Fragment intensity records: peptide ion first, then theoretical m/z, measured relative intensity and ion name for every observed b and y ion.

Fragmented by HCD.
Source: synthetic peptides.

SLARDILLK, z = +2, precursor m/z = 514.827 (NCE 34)
769.457 | 999 = b7+
656.373 | 460 = b6+
882.541 | 450 = b8+
147.113 | 430 = y1+
260.197 | 230 = y2+
543.289 | 210 = b5+
828.530 | 70 = y7+
201.123 | 50 = b2+
373.281 | 40 = y3+
428.262 | 40 = b4+
471.311 | 40 = y8++
486.365 | 40 = y4+
272.148 | 30 = b5++
328.690 | 30 = b6++
385.232 | 20 = b7++

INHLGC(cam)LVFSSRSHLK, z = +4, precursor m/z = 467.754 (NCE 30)
481.264 | 999 = y8++
530.799 | 699 = y9++
147.113 | 490 = y1+
695.329 | 340 = b6+
260.197 | 240 = y2+
587.341 | 210 = y10++
365.193 | 190 = b3+
808.413 | 180 = b7+
407.730 | 150 = y7++
585.642 | 150 = y15+++
814.453 | 130 = y7+
961.521 | 120 = y8+
535.299 | 110 = b5+
695.867 | 110 = y12++
348.168 | 90 = b6++
667.356 | 90 = y11++
752.409 | 90 = y13++
478.277 | 70 = b4+
574.635 | 70 = b15+++
228.134 | 40 = b2+
547.628 | 30 = y14+++
571.295 | 30 = b10++
727.421 | 20 = y6+

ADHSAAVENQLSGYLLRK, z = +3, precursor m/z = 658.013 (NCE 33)
836.499 | 999 = y7+
652.305 | 380 = b7+
553.237 | 330 = b6+
749.467 | 330 = y6+
949.583 | 310 = y8+
781.348 | 250 = b8+
1023.449 | 130 = b10+
324.130 | 120 = b3+
529.382 | 120 = y4+
448.199 | 110 = b9++
482.199 | 100 = b5+
512.228 | 100 = b10++
895.390 | 100 = b9+
411.162 | 90 = b4+
418.753 | 90 = y7++
416.298 | 80 = y3+
692.445 | 80 = y5+
391.177 | 50 = b8++
824.954 | 50 = y15++
303.214 | 40 = y2+
375.237 | 40 = y6++
1077.641 | 40 = y9+
1191.684 | 40 = y10+
475.295 | 30 = y8++
596.346 | 30 = y10++
147.113 | 20 = y1+
346.726 | 20 = y5++
660.867 | 20 = y11++
710.401 | 20 = y12++
745.920 | 20 = y13++
1320.727 | 20 = y11+

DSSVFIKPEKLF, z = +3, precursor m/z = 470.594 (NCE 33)
166.086 | 999 = y1+
633.361 | 939 = y5+
511.308 | 929 = y8++
761.456 | 470 = y6+
203.066 | 450 = b2+
279.170 | 330 = y2+
381.231 | 320 = y6++
560.842 | 280 = y9++
604.358 | 270 = y10++
407.265 | 170 = y3+
1021.608 | 170 = y8+
317.184 | 160 = y5++
874.540 | 160 = y7+
437.773 | 130 = y7++
536.308 | 70 = y4+
290.098 | 50 = b3+
647.874 | 50 = y11++

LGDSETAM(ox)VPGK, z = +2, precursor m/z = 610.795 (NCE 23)
301.187 | 999 = y3+
719.376 | 569 = y7+
920.403 | 360 = b9+
618.328 | 260 = y6+
286.140 | 240 = b3+
935.450 | 240 = y9+
848.418 | 230 = y8+
1107.499 | 230 = y11+
1050.477 | 170 = y10+
502.214 | 160 = b5+
400.255 | 140 = y4+
547.291 | 130 = y5+
171.113 | 110 = b2+
373.172 | 110 = b4+
821.335 | 80 = b8+
204.134 | 70 = y2+
603.262 | 60 = b6+
525.742 | 50 = y10++
674.299 | 40 = b7+
147.113 | 30 = y1+
468.229 | 30 = y9++
554.253 | 30 = y11++
1017.456 | 20 = b10+

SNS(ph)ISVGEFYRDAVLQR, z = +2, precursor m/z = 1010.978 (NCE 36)
175.119 | 999 = y1+
586.367 | 809 = y5+
770.399 | 420 = y13++
677.349 | 280 = y11++
826.941 | 280 = y14++
584.317 | 240 = y9++
701.394 | 190 = y6+
726.883 | 180 = y12++
202.082 | 160 = b2+
303.178 | 150 = y2+
416.262 | 140 = y3+
910.441 | 100 = y15++

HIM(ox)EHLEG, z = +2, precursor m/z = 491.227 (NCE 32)
332.647 | 999 = b5++
664.287 | 829 = b5+
453.711 | 290 = b7++
251.150 | 270 = b2+
527.228 | 250 = b4+
389.189 | 240 = b6++
731.303 | 90 = y6+
455.225 | 80 = y4+
844.387 | 80 = y7+
318.166 | 70 = y3+
205.082 | 60 = y2+
777.371 | 40 = b6+
398.186 | 30 = b3+
584.267 | 30 = y5+

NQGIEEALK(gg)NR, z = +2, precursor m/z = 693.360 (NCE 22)
973.506 | 999 = y7+
1143.612 | 819 = y9+
243.109 | 649 = b2+
531.300 | 410 = y3+
300.130 | 390 = b3+
413.214 | 390 = b4+
636.339 | 380 = y10++
844.464 | 380 = y6+
715.421 | 360 = y5+
644.384 | 310 = y4+
289.162 | 300 = y2+
1086.590 | 180 = y8+
572.309 | 160 = y9++
1097.559 | 150 = b9+
542.257 | 140 = b5+
742.337 | 130 = b7+
855.421 | 130 = b8+
671.299 | 110 = b6+
175.119 | 70 = y1+
1211.601 | 50 = b10+
487.257 | 20 = y7++
543.799 | 20 = y8++

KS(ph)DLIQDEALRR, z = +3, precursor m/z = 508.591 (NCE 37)
557.322 | 999 = y9++
322.696 | 838 = y5++
175.119 | 660 = y1+
614.836 | 464 = y10++
500.780 | 357 = y8++
444.238 | 232 = y7++
258.174 | 214 = y4++
644.384 | 143 = y5+
887.469 | 143 = y7+
759.411 | 125 = y6+
380.209 | 89 = y6++
515.341 | 89 = y4+
1000.553 | 71 = y8+

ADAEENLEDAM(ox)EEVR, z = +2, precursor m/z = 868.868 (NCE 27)
994.415 | 999 = y8+
865.372 | 639 = y7+
1221.542 | 430 = y10+
1107.499 | 360 = y9+
750.345 | 280 = y6+
1350.584 | 260 = y11+
743.321 | 230 = b7+
258.108 | 220 = b3+
387.151 | 210 = b4+
679.308 | 190 = y5+
516.194 | 160 = b5+
175.119 | 150 = y1+
532.273 | 150 = y4+
274.187 | 130 = y2+
630.237 | 110 = b6+
187.071 | 100 = b2+
403.230 | 100 = y3+
872.363 | 60 = b8+
775.836 | 40 = y13++
1479.627 | 40 = y12+
740.317 | 30 = y12++
987.390 | 30 = b9+
675.796 | 20 = y11++
1058.427 | 20 = b10+
554.253 | 10 = y9++
611.274 | 10 = y10++
1463.548 | 10 = b13+

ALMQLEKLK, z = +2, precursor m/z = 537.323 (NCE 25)
445.262 | 999 = y7++
889.518 | 490 = y7+
185.128 | 380 = b2+
501.804 | 300 = y8++
758.477 | 300 = y6+
630.419 | 260 = y5+
517.334 | 170 = y4+
147.113 | 160 = y1+
388.292 | 120 = y3+
927.533 | 120 = b8+
260.197 | 80 = y2+
316.169 | 70 = b3+
444.228 | 60 = b4+
557.312 | 60 = b5+
686.354 | 50 = b6+
379.742 | 30 = y6++
814.449 | 30 = b7+